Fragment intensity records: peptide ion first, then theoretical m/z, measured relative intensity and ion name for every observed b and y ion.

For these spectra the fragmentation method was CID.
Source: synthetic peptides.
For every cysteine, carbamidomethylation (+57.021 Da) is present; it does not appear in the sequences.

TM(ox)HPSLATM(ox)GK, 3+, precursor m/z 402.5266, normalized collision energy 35
147.113, 6 <y1>
176.088, 2 <y3(2+)>
193.578, 7 <b3(2+)>
204.134, 35 <y2>
226.612, 39 <y4(2+)>
242.105, 7 <b4(2+)>
249.090, 52 <b2>
262.131, 305 <y5(2+)>
285.621, 455 <b5(2+)>
342.163, 144 <b6(2+)>
351.170, 76 <y3>
362.189, 10 <y7(2+)>
377.681, 222 <b7(2+)>
386.149, 700 <b3>
410.715, 519 <y8(2+)>
428.205, 15 <b8(2+)>
452.217, 699 <y4>
479.245, 304 <y9(2+)>
483.202, 13 <b4>
501.723, 17 <b9(2+)>
523.254, 1000 <y5>
530.234, 23 <b10(2+)>
552.762, 520 <y10(2+)>
570.234, 221 <b5>
636.339, 472 <y6>
683.318, 93 <b6>
723.371, 87 <y7>
754.355, 14 <b7>
820.423, 36 <y8>
855.403, 1 <b8>

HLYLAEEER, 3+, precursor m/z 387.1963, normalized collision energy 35
126.079, 3 <b2(2+)>
175.119, 230 <y1>
207.610, 11 <b3(2+)>
217.106, 61 <y3(2+)>
251.150, 32 <b2>
264.152, 90 <b4(2+)>
281.627, 380 <y4(2+)>
299.671, 654 <b5(2+)>
304.162, 192 <y2>
317.146, 224 <y5(2+)>
364.192, 311 <b6(2+)>
373.688, 27 <y6(2+)>
414.214, 180 <b3>
428.714, 147 <b7(2+)>
433.204, 726 <y3>
455.219, 8 <y7(2+)>
493.235, 23 <b8(2+)>
511.761, 8 <y8(2+)>
527.298, 1000 <b4>
562.247, 937 <y4>
598.335, 635 <b5>
633.284, 87 <y5>
727.377, 72 <b6>
746.368, 1 <y6>
856.420, 2 <b7>

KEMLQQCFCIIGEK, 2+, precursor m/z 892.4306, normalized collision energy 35
258.145, 100 <b2>
276.155, 46 <y2>
333.177, 733 <y3>
389.185, 126 <b3>
446.261, 602 <y4>
459.712, 35 <b7(2+)>
502.269, 291 <b4>
533.246, 34 <b8(2+)>
559.345, 292 <y5>
577.770, 77 <y9(2+)>
613.262, 310 <b9(2+)>
630.328, 401 <b5>
641.800, 56 <y10(2+)>
669.804, 53 <b10(2+)>
698.342, 78 <y11(2+)>
719.376, 486 <y6>
726.346, 73 <b11(2+)>
754.857, 48 <b12(2+)>
758.387, 325 <b6>
763.862, 90 <y12(2+)>
819.378, 124 <b13(2+)>
828.383, 463 <y13(2+)>
866.444, 511 <y7>
918.417, 151 <b7>
1026.475, 1000 <y8>
1065.486, 273 <b8>
1154.533, 977 <y9>
1225.516, 190 <b9>
1282.592, 818 <y10>
1338.600, 573 <b10>
1395.676, 445 <y11>
1451.684, 836 <b11>
1508.706, 123 <b12>
1526.716, 293 <y12>
1637.748, 215 <b13>
1655.759, 269 <y13>

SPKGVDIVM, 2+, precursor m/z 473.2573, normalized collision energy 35
150.058, 247 <y1>
185.092, 5 <b2>
235.142, 1 <b5(2+)>
249.127, 168 <y2>
292.656, 1 <b6(2+)>
313.187, 11 <b3>
349.198, 77 <b7(2+)>
362.211, 9 <y3>
370.208, 2 <b4>
381.215, 8 <y7(2+)>
398.732, 582 <b8(2+)>
429.741, 9 <y8(2+)>
469.277, 1 <b5>
477.238, 1 <y4>
576.306, 2 <y5>
584.304, 35 <b6>
633.328, 8 <y6>
697.388, 673 <b7>
761.423, 10 <y7>
796.456, 1000 <b8>
858.475, 1 <y8>

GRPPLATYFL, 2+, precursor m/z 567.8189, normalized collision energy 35
214.130, 20 <b2>
261.163, 1 <b5(2+)>
279.170, 125 <y2>
311.183, 28 <b3>
408.235, 2 <b4>
428.737, 74 <b8(2+)>
442.234, 38 <y3>
502.272, 1000 <b9(2+)>
521.319, 32 <b5>
539.308, 8 <y9(2+)>
543.281, 28 <y4>
592.357, 50 <b6>
614.318, 13 <y5>
693.404, 90 <b7>
727.403, 1 <y6>
856.468, 241 <b8>
921.508, 67 <y8>
1003.536, 46 <b9>

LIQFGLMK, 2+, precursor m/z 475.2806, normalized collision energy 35
147.113, 50 <y1>
227.175, 337 <b2>
278.153, 63 <y2>
298.167, 5 <y5(2+)>
355.234, 202 <b3>
362.197, 219 <y6(2+)>
391.237, 32 <y3>
418.739, 96 <y7(2+)>
448.259, 368 <y4>
502.302, 35 <b4>
559.324, 12 <b5>
595.327, 285 <y5>
672.408, 57 <b6>
723.386, 1000 <y6>
803.448, 68 <b7>
836.470, 32 <y7>

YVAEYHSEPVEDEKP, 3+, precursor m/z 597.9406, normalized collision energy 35
187.108, 1 <y3(2+)>
244.166, 5 <y2>
263.139, 78 <b2>
309.142, 1 <y5(2+)>
334.176, 6 <b3>
373.208, 21 <y3>
382.174, 2 <b6(2+)>
407.203, 40 <y7(2+)>
463.219, 10 <b4>
488.235, 11 <y4>
490.211, 23 <b8(2+)>
515.240, 3 <y9(2+)>
538.738, 12 <b9(2+)>
583.770, 15 <y10(2+)>
588.272, 58 <b10(2+)>
617.278, 18 <y5>
626.282, 1 <b5>
652.793, 5 <b11(2+)>
665.302, 43 <y11(2+)>
710.307, 12 <b12(2+)>
716.346, 4 <y6>
729.823, 32 <y12(2+)>
763.341, 3 <b6>
765.341, 1000 <y13(2+)>
774.828, 11 <b13(2+)>
813.399, 23 <y7>
814.876, 32 <y14(2+)>
850.373, 3 <b7>
942.441, 2 <y8>
979.416, 25 <b8>
1029.474, 6 <y9>
1076.468, 1 <b9>
1166.532, 1 <y10>
1175.537, 3 <b10>
1304.579, 2 <b11>
1419.606, 1 <b12>
1548.649, 2 <b13>

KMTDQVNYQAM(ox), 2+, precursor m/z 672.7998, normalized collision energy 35
237.090, 380 <y2>
260.143, 23 <b2>
361.190, 41 <b3>
365.149, 237 <y3>
409.197, 1 <b7(2+)>
476.217, 168 <b4>
490.729, 20 <b8(2+)>
528.212, 440 <y4>
554.758, 41 <b9(2+)>
590.277, 242 <b10(2+)>
604.276, 167 <b5>
642.255, 692 <y5>
703.344, 835 <b6>
741.324, 198 <y6>
817.387, 439 <b7>
869.382, 102 <y7>
980.451, 635 <b8>
984.409, 80 <y8>
1085.457, 78 <y9>
1108.509, 1000 <b9>
1179.546, 788 <b10>
1216.497, 9 <y10>

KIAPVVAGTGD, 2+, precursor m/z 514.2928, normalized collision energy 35
191.066, 118 <y2>
242.186, 42 <b2>
255.176, 2 <b5(2+)>
292.114, 61 <y3>
313.223, 525 <b3>
340.229, 23 <b7(2+)>
349.135, 260 <y4>
410.276, 70 <b4>
419.263, 84 <b9(2+)>
420.173, 687 <y5>
447.774, 198 <b10(2+)>
509.345, 31 <b5>
519.241, 13 <y6>
608.413, 948 <b6>
618.309, 24 <y7>
679.450, 596 <b7>
715.362, 1000 <y8>
736.472, 117 <b8>
786.399, 140 <y9>
837.519, 287 <b9>
894.541, 59 <b10>
899.483, 2 <y10>

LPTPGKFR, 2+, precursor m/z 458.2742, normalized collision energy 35
175.119, 74 <y1>
211.144, 148 <b2>
254.156, 27 <y4(2+)>
302.682, 158 <y5(2+)>
312.192, 270 <b3>
322.187, 174 <y2>
353.206, 615 <y6(2+)>
401.732, 826 <y7(2+)>
409.245, 40 <b4>
466.266, 16 <b5>
507.304, 96 <y4>
594.361, 18 <b6>
604.357, 1000 <y5>
705.404, 410 <y6>
741.429, 28 <b7>
802.457, 94 <y7>

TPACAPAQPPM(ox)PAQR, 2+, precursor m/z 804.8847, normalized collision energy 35
270.145, 13 <b3>
303.178, 18 <y2>
374.215, 2 <y3>
406.708, 9 <y7(2+)>
430.175, 47 <b4>
470.737, 4 <y8(2+)>
471.267, 162 <y4>
501.213, 220 <b5>
554.782, 59 <y10(2+)>
590.301, 69 <y11(2+)>
598.265, 8 <b6>
618.303, 8 <y5>
669.302, 82 <b7>
670.316, 44 <y12(2+)>
705.834, 57 <y13(2+)>
715.356, 45 <y6>
754.361, 62 <y14(2+)>
797.361, 198 <b8>
812.408, 1000 <y7>
894.414, 19 <b9>
940.467, 119 <y8>
991.467, 4 <b10>
1011.504, 31 <y9>
1108.557, 814 <y10>
1138.502, 118 <b11>
1179.594, 133 <y11>
1235.555, 3 <b12>
1306.592, 19 <b13>
1339.625, 35 <y12>
1410.662, 13 <y13>
1434.650, 41 <b14>

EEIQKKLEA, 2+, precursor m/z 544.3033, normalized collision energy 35
219.098, 71 <y2>
259.092, 260 <b2>
332.182, 65 <y3>
358.719, 34 <y6(2+)>
372.177, 76 <b3>
378.716, 10 <b6(2+)>
415.261, 1000 <y7(2+)>
435.258, 68 <b7(2+)>
460.277, 278 <y4>
479.782, 315 <y8(2+)>
499.779, 767 <b8(2+)>
500.235, 221 <b4>
588.372, 375 <y5>
628.330, 54 <b5>
716.430, 295 <y6>
756.425, 126 <b6>
829.514, 254 <y7>
869.509, 259 <b7>
958.557, 8 <y8>
998.552, 7 <b8>

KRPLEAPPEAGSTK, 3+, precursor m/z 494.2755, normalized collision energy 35
143.105, 1 <b2(2+)>
147.113, 2 <y1>
191.632, 1 <b3(2+)>
232.129, 1 <y5(2+)>
248.160, 6 <y2>
248.174, 6 <b4(2+)>
285.203, 15 <b2>
296.650, 13 <y6(2+)>
312.695, 18 <b5(2+)>
335.193, 9 <y3>
345.177, 43 <y7(2+)>
348.214, 107 <b6(2+)>
382.256, 38 <b3>
392.214, 19 <y4>
393.703, 1000 <y8(2+)>
396.740, 274 <b7(2+)>
429.222, 62 <y9(2+)>
445.266, 27 <b8(2+)>
463.251, 47 <y5>
509.788, 38 <b9(2+)>
545.306, 24 <b10(2+)>
550.285, 1 <y11(2+)>
592.294, 40 <y6>
598.812, 38 <y12(2+)>
617.333, 5 <b12(2+)>
624.383, 71 <b5>
667.857, 29 <b13(2+)>
676.862, 45 <y13(2+)>
689.346, 490 <y7>
695.420, 448 <b6>
786.399, 183 <y8>
792.473, 6 <b7>
857.436, 24 <y9>
889.525, 1 <b8>
986.479, 2 <y10>

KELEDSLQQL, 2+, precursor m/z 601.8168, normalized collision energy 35
258.145, 19 <b2>
260.160, 160 <y2>
308.153, 2 <b5(2+)>
351.669, 6 <b6(2+)>
371.229, 203 <b3>
388.219, 81 <y3>
408.211, 37 <b7(2+)>
472.240, 202 <b8(2+)>
500.271, 183 <b4>
501.303, 77 <y4>
536.269, 1000 <b9(2+)>
588.335, 75 <y5>
615.298, 145 <b5>
702.330, 86 <b6>
703.362, 109 <y6>
815.415, 368 <b7>
832.405, 74 <y7>
943.473, 665 <b8>
945.489, 39 <y8>
1071.532, 64 <b9>
1074.531, 3 <y9>